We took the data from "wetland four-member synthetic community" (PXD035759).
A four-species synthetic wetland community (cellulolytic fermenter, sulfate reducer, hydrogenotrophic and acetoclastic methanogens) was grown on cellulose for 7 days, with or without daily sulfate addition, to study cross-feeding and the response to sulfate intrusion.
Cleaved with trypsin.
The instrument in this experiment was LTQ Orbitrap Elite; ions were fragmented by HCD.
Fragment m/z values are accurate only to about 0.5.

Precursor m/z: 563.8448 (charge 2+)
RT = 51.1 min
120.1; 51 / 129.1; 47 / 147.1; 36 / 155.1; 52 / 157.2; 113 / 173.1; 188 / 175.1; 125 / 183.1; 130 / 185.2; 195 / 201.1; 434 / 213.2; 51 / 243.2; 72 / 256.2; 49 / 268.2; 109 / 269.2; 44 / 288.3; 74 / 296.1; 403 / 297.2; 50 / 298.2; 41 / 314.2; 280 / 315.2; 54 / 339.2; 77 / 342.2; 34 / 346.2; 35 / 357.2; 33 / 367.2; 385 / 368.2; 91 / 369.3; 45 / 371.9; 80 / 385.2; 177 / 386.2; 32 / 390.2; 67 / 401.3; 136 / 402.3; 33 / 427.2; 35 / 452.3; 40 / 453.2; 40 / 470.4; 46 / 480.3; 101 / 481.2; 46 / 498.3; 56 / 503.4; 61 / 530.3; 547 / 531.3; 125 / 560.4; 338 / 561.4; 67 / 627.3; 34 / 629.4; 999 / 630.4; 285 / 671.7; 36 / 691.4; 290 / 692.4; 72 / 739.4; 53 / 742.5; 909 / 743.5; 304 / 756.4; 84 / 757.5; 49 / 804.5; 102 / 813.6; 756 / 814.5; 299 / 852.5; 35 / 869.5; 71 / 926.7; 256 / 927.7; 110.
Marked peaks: 175.1 y(1); 288.3 y(2); 401.3 y(3); 530.3 y(4); 629.4 y(5); 742.5 y(6); 371.9 y(6)++; 813.6 y(7); 926.7 y(8); 201.1 b(2); 314.2 b(3); 385.2 b(4); 498.3 b(5); 157.2 y(1)-H2O; 183.1 b(2)-H2O; 296.1 b(3)-H2O; 367.2 b(4)-H2O; 480.3 b(5)-H2O; 173.1 a(2); 357.2 a(4); 470.4 a(5); 368.2 b(4)-H2O isotope; 386.2 b(4) isotope; 402.3 y(3) isotope; 531.3 y(4) isotope; 630.4 y(5) isotope; 743.5 y(6) isotope; 814.5 y(7) isotope; 927.7 y(8) isotope
Proposed sequence: EALALVELLR
Probability correct: 99%
Modifications: none
Formula: C51H91N13O15
Calculated mass: 1125.6758 Da
Explained intensity: 75%
Backbone bonds with an ion: 8 of 9
Precursor neutral mass: 1125.675 Da